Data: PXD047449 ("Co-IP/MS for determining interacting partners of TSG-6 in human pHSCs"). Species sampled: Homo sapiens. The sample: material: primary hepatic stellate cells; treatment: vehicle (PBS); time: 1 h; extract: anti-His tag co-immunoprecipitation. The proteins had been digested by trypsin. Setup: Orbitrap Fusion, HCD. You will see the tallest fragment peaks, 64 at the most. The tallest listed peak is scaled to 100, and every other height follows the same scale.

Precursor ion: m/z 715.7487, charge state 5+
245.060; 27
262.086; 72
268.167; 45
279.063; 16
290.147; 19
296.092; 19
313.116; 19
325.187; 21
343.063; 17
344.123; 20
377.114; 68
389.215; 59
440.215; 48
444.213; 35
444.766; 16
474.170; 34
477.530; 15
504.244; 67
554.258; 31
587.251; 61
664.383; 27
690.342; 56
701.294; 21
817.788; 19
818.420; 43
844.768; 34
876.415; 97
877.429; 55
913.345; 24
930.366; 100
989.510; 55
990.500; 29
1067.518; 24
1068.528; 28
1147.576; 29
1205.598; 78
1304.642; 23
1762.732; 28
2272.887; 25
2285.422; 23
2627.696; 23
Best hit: NM[Oxidation]DPLNDNIATLLHQSSDKFVSELWK[Carboxymethyl]DVDR (prob. 0.75) / none of these (prob. 0.25)
Precursor neutral mass: 3573.707 Da
Annotation:
245.060; 27 <b2-NH3+>
262.086; 72 <b2+>
268.167; 45 <?>
279.063; 16 <?>
290.147; 19 <y2+>
296.092; 19 <?>
313.116; 19 <b3-CH4SO+>
325.187; 21 <internal PLN>
343.063; 17 <?>
344.123; 20 <internal NDN>
377.114; 68 <b3+>
389.215; 59 <y3+>
440.215; 48 <internal DPLN>
444.213; 35 <?>
444.766; 16 <?>
474.170; 34 <b4+>
477.530; 15 <?>
504.244; 67 <y4+>
554.258; 31 <internal PLNDN>
587.251; 61 <b5+>
664.383; 27 <?>
690.342; 56 <y5+>
701.294; 21 <b6+>
817.788; 19 <?>
818.420; 43 <?>
844.768; 34 <y21+++>
876.415; 97 <y6+>
877.429; 55 <?>
913.345; 24 <b8-NH3+>
930.366; 100 <b8+>
989.510; 55 <y7+>
990.500; 29 <?>
1067.518; 24 <y17++>
1068.528; 28 <?>
1147.576; 29 <?>
1205.598; 78 <?>
1304.642; 23 <y10+>
1762.732; 28 <?>
2272.887; 25 <?>
2285.422; 23 <?>
2627.696; 23 <?>